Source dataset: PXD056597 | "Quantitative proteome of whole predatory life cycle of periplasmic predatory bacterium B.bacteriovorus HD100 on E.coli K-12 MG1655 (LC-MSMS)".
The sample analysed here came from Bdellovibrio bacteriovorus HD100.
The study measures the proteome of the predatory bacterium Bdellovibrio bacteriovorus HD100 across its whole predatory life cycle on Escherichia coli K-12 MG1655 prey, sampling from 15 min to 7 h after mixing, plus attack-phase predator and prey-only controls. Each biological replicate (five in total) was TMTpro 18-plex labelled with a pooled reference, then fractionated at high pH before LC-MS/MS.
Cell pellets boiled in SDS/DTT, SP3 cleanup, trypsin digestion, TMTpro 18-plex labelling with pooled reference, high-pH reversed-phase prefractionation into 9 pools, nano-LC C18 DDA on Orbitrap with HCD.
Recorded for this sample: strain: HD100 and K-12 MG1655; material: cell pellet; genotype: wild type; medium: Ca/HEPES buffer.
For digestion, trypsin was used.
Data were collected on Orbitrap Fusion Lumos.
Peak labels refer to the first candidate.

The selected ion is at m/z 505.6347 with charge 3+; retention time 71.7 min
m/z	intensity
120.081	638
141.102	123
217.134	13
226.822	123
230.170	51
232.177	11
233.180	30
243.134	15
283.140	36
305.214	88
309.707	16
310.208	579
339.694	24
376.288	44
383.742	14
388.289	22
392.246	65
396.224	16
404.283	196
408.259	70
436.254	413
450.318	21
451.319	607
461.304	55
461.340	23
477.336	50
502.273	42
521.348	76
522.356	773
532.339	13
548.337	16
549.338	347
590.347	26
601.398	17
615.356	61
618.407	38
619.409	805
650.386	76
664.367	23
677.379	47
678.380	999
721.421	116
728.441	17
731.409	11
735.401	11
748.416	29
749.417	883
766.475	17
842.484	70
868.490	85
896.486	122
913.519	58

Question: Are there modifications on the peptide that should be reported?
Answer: Yes, it is modified: a TMTpro tag on the N-terminus and a TMTpro tag on K8.

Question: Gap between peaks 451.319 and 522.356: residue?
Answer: The spacing of 71.037 matches alanine (A), whose residue mass is 71.037.

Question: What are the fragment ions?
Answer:
451.32	y1
522.36	y2
619.41	y3
310.21	y3++
766.48	y4
383.74	y4++
436.25	b1
549.34	b2
678.38	b3
749.42	b4
896.49	b5
601.40	y3-H2O
731.41	b4-H2O
408.26	a1
521.35	a2
650.39	a3
721.42	a4
868.49	a5
243.13	internal-IE
120.08	Imm-F
305.21	cleaved tag

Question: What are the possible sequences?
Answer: (tmtpro)-MIEAFPAK(tmtpro)
Confidence: high, 99%

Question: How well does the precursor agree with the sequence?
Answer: Since the calculated m/z is 505.6347, the error works out to -0.1 ppm.